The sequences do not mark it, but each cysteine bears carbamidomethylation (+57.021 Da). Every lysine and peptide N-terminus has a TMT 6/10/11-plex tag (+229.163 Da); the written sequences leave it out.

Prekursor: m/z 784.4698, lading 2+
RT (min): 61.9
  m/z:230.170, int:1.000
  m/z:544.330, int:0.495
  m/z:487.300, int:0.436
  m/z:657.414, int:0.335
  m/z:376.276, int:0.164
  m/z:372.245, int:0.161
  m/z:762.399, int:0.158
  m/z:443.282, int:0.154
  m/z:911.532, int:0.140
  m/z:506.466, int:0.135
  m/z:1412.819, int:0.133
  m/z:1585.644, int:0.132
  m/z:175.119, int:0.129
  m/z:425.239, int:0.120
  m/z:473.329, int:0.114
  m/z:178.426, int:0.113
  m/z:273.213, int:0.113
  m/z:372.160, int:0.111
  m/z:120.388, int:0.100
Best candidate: AAATIPVLDLAQR (confidence 0.99)
Mods: only the fixed ones
Calculated monoisotopic mass: 1566.9296 Da
Error: -2.9 ppm
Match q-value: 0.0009
Protein: NADH dehydrogenase [ubiquinone] flavoprotein 2, mitochondrial (ndufv2, Q6PBX8)
Position in protein: 71-83
Species: Danio rerio
Peaks accounted for:
  m/z:230.170, int:1.000, ion:whole tag
  m/z:544.330, int:0.495, ion:b4
  m/z:487.300, int:0.436, ion:y4
  m/z:657.414, int:0.335, ion:b5
  m/z:376.276, int:0.164, ion:?
  m/z:372.245, int:0.161, ion:b2
  m/z:762.399, int:0.158, ion:?
  m/z:443.282, int:0.154, ion:b3
  m/z:911.532, int:0.140, ion:y8
  m/z:506.466, int:0.135, ion:?
  m/z:1412.819, int:0.133, ion:?
  m/z:1585.644, int:0.132, ion:?
  m/z:175.119, int:0.129, ion:y1
  m/z:425.239, int:0.120, ion:int(PVLD)
  m/z:473.329, int:0.114, ion:?
  m/z:178.426, int:0.113, ion:?
  m/z:273.213, int:0.113, ion:a1
  m/z:372.160, int:0.111, ion:?
  m/z:120.388, int:0.100, ion:?

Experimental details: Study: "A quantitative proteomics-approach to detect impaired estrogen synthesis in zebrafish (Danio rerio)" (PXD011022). Origin (species): Danio rerio. Recorded for this sample: material: testis; time: 21 days exposure. The digest was prepared with trypsin. Instrument of acquisition: Q Exactive.